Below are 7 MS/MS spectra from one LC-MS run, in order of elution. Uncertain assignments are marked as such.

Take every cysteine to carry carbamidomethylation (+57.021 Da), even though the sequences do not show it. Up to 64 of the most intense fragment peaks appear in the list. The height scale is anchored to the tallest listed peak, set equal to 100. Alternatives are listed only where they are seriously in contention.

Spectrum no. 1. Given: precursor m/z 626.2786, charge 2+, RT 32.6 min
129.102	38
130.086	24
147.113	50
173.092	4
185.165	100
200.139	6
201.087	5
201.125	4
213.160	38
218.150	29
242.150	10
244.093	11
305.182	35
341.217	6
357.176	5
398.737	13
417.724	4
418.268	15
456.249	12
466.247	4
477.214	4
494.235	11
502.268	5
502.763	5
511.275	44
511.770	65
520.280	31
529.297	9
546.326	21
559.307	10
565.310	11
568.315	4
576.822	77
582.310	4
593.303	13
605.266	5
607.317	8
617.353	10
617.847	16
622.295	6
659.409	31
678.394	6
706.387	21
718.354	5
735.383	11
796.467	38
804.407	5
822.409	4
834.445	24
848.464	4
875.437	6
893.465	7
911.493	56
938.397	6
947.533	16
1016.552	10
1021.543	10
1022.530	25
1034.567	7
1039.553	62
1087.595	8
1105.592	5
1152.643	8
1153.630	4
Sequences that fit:
  EAIDNADFDNK [high, 90%]
Intensity explained: 11%
Annotated peaks:
129.102	38	y1-H2O
130.086	24	y1-NH3
147.113	50	y1
173.092	4	a2
185.165	100	?
200.139	6	?
201.087	5	b2
201.125	4	?
213.160	38	?
218.150	29	?
242.150	10	?
244.093	11	?
305.182	35	?
341.217	6	?
357.176	5	?
398.737	13	?
417.724	4	?
418.268	15	?
456.249	12	?
466.247	4	?
477.214	4	?
494.235	11	?
502.268	5	?
502.763	5	?
511.275	44	?
511.770	65	?
520.280	31	?
529.297	9	?
546.326	21	?
559.307	10	?
565.310	11	?
568.315	4	?
576.822	77	?
582.310	4	?
593.303	13	?
605.266	5	?
607.317	8	?
617.353	10	?
617.847	16	?
622.295	6	?
659.409	31	?
678.394	6	?
706.387	21	?
718.354	5	?
735.383	11	?
796.467	38	?
804.407	5	?
822.409	4	?
834.445	24	?
848.464	4	?
875.437	6	?
893.465	7	?
911.493	56	?
938.397	6	y8
947.533	16	?
1016.552	10	?
1021.543	10	?
1022.530	25	?
1034.567	7	?
1039.553	62	?
1087.595	8	?
1105.592	5	?
1152.643	8	?
1153.630	4	?

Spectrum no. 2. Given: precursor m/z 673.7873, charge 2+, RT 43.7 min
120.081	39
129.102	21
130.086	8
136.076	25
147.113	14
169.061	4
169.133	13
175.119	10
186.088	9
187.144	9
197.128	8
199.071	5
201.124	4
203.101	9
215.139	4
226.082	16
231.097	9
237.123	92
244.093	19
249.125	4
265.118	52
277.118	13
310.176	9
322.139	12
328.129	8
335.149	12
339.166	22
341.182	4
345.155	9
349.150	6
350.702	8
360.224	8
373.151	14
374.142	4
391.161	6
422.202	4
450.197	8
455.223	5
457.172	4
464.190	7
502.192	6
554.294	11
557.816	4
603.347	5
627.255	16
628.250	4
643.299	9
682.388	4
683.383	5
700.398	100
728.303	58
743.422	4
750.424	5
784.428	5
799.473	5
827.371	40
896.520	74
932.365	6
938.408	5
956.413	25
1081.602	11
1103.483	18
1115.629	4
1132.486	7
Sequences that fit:
  ENFEVTYECR [very high, 99%]
Intensity explained: 33%
Annotated peaks:
120.081	39	imm. F
129.102	21	?
130.086	8	?
136.076	25	imm. Y
147.113	14	?
169.061	4	?
169.133	13	?
175.119	10	y1
186.088	9	?
187.144	9	?
197.128	8	?
199.071	5	?
201.124	4	?
203.101	9	?
215.139	4	?
226.082	16	b2-H2O
231.097	9	?
237.123	92	?
244.093	19	b2
249.125	4	?
265.118	52	?
277.118	13	?
310.176	9	?
322.139	12	?
328.129	8	?
335.149	12	y2
339.166	22	?
341.182	4	?
345.155	9	?
349.150	6	?
350.702	8	?
360.224	8	?
373.151	14	b3-H2O
374.142	4	?
391.161	6	b3
422.202	4	?
450.197	8	?
455.223	5	?
457.172	4	?
464.190	7	y3
502.192	6	b4-H2O
554.294	11	?
557.816	4	?
603.347	5	?
627.255	16	y4
628.250	4	?
643.299	9	?
682.388	4	?
683.383	5	?
700.398	100	?
728.303	58	y5
743.422	4	?
750.424	5	?
784.428	5	?
799.473	5	?
827.371	40	y6
896.520	74	?
932.365	6	?
938.408	5	y7-H2O
956.413	25	y7
1081.602	11	?
1103.483	18	y8
1115.629	4	?
1132.486	7	?

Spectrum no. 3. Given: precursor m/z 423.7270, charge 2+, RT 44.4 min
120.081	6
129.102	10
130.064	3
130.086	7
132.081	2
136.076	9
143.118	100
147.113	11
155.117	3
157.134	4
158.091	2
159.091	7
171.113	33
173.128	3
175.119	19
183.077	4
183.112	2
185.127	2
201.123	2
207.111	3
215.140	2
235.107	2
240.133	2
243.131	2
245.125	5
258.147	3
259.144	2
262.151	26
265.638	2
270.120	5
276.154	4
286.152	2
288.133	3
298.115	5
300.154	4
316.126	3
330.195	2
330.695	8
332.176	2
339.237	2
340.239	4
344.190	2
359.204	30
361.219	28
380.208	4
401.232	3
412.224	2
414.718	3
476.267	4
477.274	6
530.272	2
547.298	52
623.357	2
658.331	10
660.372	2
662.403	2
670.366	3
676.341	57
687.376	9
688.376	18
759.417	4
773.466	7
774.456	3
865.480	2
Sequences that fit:
  GLEWVSR [very high, 99%]
Intensity explained: 63%
Annotated peaks:
120.081	6	?
129.102	10	?
130.064	3	?
130.086	7	?
132.081	2	?
136.076	9	?
143.118	100	a2
147.113	11	?
155.117	3	?
157.134	4	?
158.091	2	y1-NH3
159.091	7	imm. W
171.113	33	b2
173.128	3	?
175.119	19	y1
183.077	4	?
183.112	2	?
185.127	2	?
201.123	2	?
207.111	3	?
215.140	2	internal LE-CO
235.107	2	?
240.133	2	?
243.131	2	internal LE
245.125	5	y2-NH3
258.147	3	?
259.144	2	?
262.151	26	y2
265.638	2	y4-NH3(2+)
270.120	5	?
276.154	4	?
286.152	2	?
288.133	3	internal EW-CO
298.115	5	?
300.154	4	b3
316.126	3	internal EW
330.195	2	?
330.695	8	?
332.176	2	?
339.237	2	?
340.239	4	?
344.190	2	y3-NH3
359.204	30	?
361.219	28	y3
380.208	4	?
401.232	3	?
412.224	2	?
414.718	3	prec-H2O(2+)
476.267	4	?
477.274	6	?
530.272	2	y4-NH3
547.298	52	y4
623.357	2	?
658.331	10	y5-H2O
660.372	2	?
662.403	2	?
670.366	3	?
676.341	57	y5
687.376	9	?
688.376	18	?
759.417	4	?
773.466	7	?
774.456	3	?
865.480	2	?

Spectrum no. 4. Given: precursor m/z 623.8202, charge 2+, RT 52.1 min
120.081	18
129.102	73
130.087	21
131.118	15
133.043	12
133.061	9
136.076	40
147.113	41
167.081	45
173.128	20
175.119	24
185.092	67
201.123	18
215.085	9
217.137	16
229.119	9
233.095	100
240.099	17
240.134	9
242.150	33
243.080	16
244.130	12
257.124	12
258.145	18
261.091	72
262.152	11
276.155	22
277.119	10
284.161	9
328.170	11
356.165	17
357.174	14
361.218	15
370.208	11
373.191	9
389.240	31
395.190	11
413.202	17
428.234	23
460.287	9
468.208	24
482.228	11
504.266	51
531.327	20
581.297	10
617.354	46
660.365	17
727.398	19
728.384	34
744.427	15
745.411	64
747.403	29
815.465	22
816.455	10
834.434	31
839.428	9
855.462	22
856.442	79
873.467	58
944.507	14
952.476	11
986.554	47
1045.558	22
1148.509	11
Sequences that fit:
  EMIQQIDLEK [very high, 99%]
Intensity explained: 59%
Annotated peaks:
120.081	18	?
129.102	73	y1-H2O
130.087	21	y1-NH3
131.118	15	?
133.043	12	?
133.061	9	?
136.076	40	?
147.113	41	y1
167.081	45	?
173.128	20	?
175.119	24	?
185.092	67	?
201.123	18	internal ID-CO
215.085	9	?
217.137	16	?
229.119	9	internal ID
233.095	100	a2
240.099	17	?
240.134	9	?
242.150	33	internal IQ
243.080	16	b2-H2O
244.130	12	?
257.124	12	internal QQ
258.145	18	y2-H2O
261.091	72	b2
262.152	11	?
276.155	22	y2
277.119	10	?
284.161	9	?
328.170	11	?
356.165	17	b3-H2O
357.174	14	internal QID
361.218	15	?
370.208	11	internal IQQ
373.191	9	internal MIQ
389.240	31	y3
395.190	11	?
413.202	17	?
428.234	23	y7-H2O(2+)
460.287	9	?
468.208	24	?
482.228	11	?
504.266	51	y4
531.327	20	?
581.297	10	?
617.354	46	y5
660.365	17	?
727.398	19	y6-H2O
728.384	34	y6-NH3
744.427	15	?
745.411	64	y6
747.403	29	?
815.465	22	?
816.455	10	?
834.434	31	?
839.428	9	?
855.462	22	y7-H2O
856.442	79	y7-NH3
873.467	58	y7
944.507	14	?
952.476	11	?
986.554	47	y8
1045.558	22	?
1148.509	11	?

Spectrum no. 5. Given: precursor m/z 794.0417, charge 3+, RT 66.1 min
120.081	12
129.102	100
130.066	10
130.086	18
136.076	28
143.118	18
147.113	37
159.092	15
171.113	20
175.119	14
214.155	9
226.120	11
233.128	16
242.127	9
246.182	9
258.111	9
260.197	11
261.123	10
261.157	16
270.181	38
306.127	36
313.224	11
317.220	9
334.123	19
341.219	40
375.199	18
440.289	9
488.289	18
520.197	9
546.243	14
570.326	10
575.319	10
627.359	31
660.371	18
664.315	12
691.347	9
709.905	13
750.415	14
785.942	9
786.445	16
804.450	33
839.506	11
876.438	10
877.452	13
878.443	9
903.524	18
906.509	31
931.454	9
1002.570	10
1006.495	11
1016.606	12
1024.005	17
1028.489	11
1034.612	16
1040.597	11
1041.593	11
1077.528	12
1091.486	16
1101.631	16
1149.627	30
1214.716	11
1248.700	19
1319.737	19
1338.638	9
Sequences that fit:
  M(ox)WWEDDNNKELVGTTEVAVK [high, 90%]
Intensity explained: 35%
Annotated peaks:
120.081	12	?
129.102	100	y1-H2O
130.066	10	?
130.086	18	y1-NH3
136.076	28	?
143.118	18	?
147.113	37	y1
159.092	15	imm. W
171.113	20	?
175.119	14	?
214.155	9	?
226.120	11	?
233.128	16	?
242.127	9	?
246.182	9	y2
258.111	9	?
260.197	11	?
261.123	10	?
261.157	16	?
270.181	38	internal LVG
306.127	36	a2
313.224	11	?
317.220	9	y3
334.123	19	b2
341.219	40	?
375.199	18	?
440.289	9	?
488.289	18	?
520.197	9	b3
546.243	14	?
570.326	10	?
575.319	10	?
627.359	31	?
660.371	18	?
664.315	12	?
691.347	9	?
709.905	13	?
750.415	14	?
785.942	9	?
786.445	16	y8-H2O
804.450	33	y8
839.506	11	?
876.438	10	?
877.452	13	?
878.443	9	?
903.524	18	y9
906.509	31	?
931.454	9	?
1002.570	10	?
1006.495	11	?
1016.606	12	y10
1024.005	17	y18(2+)
1028.489	11	?
1034.612	16	?
1040.597	11	?
1041.593	11	?
1077.528	12	?
1091.486	16	?
1101.631	16	?
1149.627	30	?
1214.716	11	?
1248.700	19	?
1319.737	19	?
1338.638	9	?

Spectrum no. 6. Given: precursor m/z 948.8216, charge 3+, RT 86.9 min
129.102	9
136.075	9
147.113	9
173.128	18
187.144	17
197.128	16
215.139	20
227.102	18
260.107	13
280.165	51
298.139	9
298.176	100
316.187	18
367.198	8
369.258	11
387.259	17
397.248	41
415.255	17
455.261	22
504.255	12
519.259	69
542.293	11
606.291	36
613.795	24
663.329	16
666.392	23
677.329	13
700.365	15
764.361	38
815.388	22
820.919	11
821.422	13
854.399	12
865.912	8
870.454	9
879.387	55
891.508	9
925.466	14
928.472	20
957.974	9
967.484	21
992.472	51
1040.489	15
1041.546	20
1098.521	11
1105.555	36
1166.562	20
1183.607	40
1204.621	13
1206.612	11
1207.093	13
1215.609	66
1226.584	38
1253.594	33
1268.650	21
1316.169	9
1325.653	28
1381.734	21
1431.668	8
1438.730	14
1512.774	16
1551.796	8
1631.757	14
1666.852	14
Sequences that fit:
  LTTVPEENREVIMQVLLDSASPM(ox)QK [very high, 99%]
Intensity explained: 65%
Annotated peaks:
129.102	9	y1-H2O
136.075	9	?
147.113	9	y1
173.128	18	?
187.144	17	a2
197.128	16	b2-H2O
215.139	20	b2
227.102	18	internal PE
260.107	13	internal MQ
280.165	51	?
298.139	9	?
298.176	100	b3-H2O
316.187	18	b3
367.198	8	?
369.258	11	?
387.259	17	a4
397.248	41	b4-H2O
415.255	17	b4
455.261	22	y4-CH4SO
504.255	12	?
519.259	69	y4
542.293	11	y5-CH4SO
606.291	36	y5
613.795	24	?
663.329	16	?
666.392	23	?
677.329	13	y6
700.365	15	y7-CH4SO
764.361	38	y7
815.388	22	y8-CH4SO
820.919	11	b14(2+)
821.422	13	b14(2+)+i
854.399	12	?
865.912	8	?
870.454	9	b15(2+)
879.387	55	y8
891.508	9	?
925.466	14	?
928.472	20	y9-CH4SO
957.974	9	?
967.484	21	?
992.472	51	y9
1040.489	15	?
1041.546	20	?
1098.521	11	?
1105.555	36	y10
1166.562	20	?
1183.607	40	y21-CH4SO(2+)
1204.621	13	y11
1206.612	11	?
1207.093	13	y21-NH3(2+)
1215.609	66	y21(2+)
1226.584	38	?
1253.594	33	?
1268.650	21	b11
1316.169	9	?
1325.653	28	?
1381.734	21	b12
1431.668	8	?
1438.730	14	?
1512.774	16	b13
1551.796	8	?
1631.757	14	?
1666.852	14	?

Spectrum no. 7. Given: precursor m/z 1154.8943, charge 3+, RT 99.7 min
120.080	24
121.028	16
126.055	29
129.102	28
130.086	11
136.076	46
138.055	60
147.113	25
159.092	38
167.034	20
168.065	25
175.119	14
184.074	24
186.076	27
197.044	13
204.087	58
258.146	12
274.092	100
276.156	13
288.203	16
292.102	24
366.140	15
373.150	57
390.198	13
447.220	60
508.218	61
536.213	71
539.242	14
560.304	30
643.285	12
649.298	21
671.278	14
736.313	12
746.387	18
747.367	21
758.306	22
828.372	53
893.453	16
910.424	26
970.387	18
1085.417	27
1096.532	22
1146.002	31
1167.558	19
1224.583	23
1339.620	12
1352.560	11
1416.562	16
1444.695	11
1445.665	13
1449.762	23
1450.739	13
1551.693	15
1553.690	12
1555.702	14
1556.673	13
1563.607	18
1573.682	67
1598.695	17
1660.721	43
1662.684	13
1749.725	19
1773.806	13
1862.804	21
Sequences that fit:
  LDSLSLQVSNLATDVEWFNYASVYSQDELR [low, 60%]
Annotated peaks:
120.080	24	imm. F
121.028	16	?
126.055	29	?
129.102	28	?
130.086	11	?
136.076	46	imm. Y
138.055	60	?
147.113	25	?
159.092	38	imm. W
167.034	20	?
168.065	25	?
175.119	14	y1
184.074	24	?
186.076	27	?
197.044	13	?
204.087	58	?
258.146	12	?
274.092	100	?
276.156	13	?
288.203	16	y2
292.102	24	?
366.140	15	?
373.150	57	?
390.198	13	?
447.220	60	?
508.218	61	?
536.213	71	?
539.242	14	?
560.304	30	?
643.285	12	?
649.298	21	?
671.278	14	?
736.313	12	?
746.387	18	?
747.367	21	y6
758.306	22	?
828.372	53	?
893.453	16	?
910.424	26	y7
970.387	18	?
1085.417	27	?
1096.532	22	y9
1146.002	31	?
1167.558	19	y10
1224.583	23	?
1339.620	12	?
1352.560	11	?
1416.562	16	?
1444.695	11	y12
1445.665	13	?
1449.762	23	?
1450.739	13	?
1551.693	15	?
1553.690	12	?
1555.702	14	?
1556.673	13	?
1563.607	18	?
1573.682	67	?
1598.695	17	?
1660.721	43	?
1662.684	13	?
1749.725	19	?
1773.806	13	?
1862.804	21	?

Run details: Sample: Dicentrarchus labrax. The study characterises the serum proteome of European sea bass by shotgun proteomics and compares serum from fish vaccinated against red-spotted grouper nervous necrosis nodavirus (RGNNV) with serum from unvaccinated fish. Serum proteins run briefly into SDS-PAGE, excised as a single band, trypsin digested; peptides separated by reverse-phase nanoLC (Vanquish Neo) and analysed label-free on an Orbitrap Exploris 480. The sample: material: blood serum. Protease used: trypsin. The spectra were recorded on Orbitrap Exploris 480.